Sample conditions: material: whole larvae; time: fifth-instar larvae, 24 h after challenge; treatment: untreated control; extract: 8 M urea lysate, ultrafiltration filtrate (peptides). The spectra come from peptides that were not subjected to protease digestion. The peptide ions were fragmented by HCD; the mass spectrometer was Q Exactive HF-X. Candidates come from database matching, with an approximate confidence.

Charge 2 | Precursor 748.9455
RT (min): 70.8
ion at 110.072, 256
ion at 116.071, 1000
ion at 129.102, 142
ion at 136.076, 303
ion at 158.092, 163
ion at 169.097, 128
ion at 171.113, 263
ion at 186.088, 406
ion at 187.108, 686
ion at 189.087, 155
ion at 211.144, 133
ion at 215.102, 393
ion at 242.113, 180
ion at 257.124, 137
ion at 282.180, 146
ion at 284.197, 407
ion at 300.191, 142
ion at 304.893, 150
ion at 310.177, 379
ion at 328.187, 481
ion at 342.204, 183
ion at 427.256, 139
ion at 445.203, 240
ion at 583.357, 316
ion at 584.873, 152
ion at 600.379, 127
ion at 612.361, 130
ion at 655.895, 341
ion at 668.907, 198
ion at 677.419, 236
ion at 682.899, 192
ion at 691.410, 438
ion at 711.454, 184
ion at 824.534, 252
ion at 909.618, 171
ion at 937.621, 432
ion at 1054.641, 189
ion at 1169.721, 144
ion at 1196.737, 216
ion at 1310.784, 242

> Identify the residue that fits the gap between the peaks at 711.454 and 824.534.
The distance between the peaks is 113.080, which fits the residue mass of leucine or isoleucine (L/I), 113.084.

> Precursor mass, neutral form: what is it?
M = (m/z − 1.00728) × 2 = 1495.876 Da.

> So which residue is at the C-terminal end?
It is proline (P).

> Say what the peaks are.
116.071 y1 +P | 187.108 y2 +A | 215.102 b2 +(ac)-AT | 328.187 b3 +I | 427.256 b4 +V | 583.357 b5 +R | 711.454 b6 +K | 824.534 b7 +L | 937.621 b8 +I | 1196.737 b11 +STA | 1310.784 b12 +N | 655.895 b12^2+ | 691.410 b13^2+ +A | 169.097 y2-H2O | 310.177 b3-H2O | 682.899 b13-NH3^2+ | 300.191 a3 | 158.092 AN-CO internal | 186.088 AN internal | 189.087 ST internal | 257.124 ANA internal

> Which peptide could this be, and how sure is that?
(ac)-ATIVRKLISTANAP (near certain, 99%)

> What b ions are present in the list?
b2, b3, b4, b5, b6, b7, b8, b11, b12 and b13.

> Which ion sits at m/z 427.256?
That peak, m/z 427.256, is b4: the first 4 residues (ATIV), charge 1+.

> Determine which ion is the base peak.
You are looking at y1 at m/z 116.071, which corresponds to the last residue (P), charge 1+.